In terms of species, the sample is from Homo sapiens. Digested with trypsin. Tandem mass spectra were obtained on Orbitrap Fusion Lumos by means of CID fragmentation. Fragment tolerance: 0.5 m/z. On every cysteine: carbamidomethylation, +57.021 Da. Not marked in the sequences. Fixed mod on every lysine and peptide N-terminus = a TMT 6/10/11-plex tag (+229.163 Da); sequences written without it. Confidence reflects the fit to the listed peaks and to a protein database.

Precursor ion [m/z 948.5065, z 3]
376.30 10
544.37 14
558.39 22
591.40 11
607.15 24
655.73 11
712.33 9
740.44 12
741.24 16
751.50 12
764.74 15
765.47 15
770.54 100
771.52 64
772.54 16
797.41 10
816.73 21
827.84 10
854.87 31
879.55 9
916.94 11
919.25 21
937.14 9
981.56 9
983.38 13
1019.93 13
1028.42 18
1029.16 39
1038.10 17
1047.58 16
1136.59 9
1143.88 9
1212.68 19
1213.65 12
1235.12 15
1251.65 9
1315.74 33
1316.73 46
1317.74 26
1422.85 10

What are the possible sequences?
  TRPEVASIEPLGLDEQQCSQK, very high

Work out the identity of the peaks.
376.30 y1, 591.40 y3, 607.15 b9^2+, 655.73 b10^2+, 712.33 b11^2+, 740.44 b12^2+, 751.50 y4, 797.41 b13^2+, 816.73 y12^2+, 854.87 b14^2+, 879.55 y5, 919.25 b15^2+, 983.38 b16^2+, 1038.10 b17-18^2+, 1136.59 y7, 1212.68 b9, 1213.65 b9 iso1, 1251.65 y8, 1422.85 b11

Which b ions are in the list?
b9, b10, b11, b12, b13, b14, b15 and b16.

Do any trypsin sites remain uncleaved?
None present.

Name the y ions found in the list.
y1, y3, y4, y5, y7, y8 and y12.

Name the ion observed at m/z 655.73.
The signal at m/z 655.73 corresponds to b10^2+, namely the first 10 residues (TRPEVASIEP), charge 2+.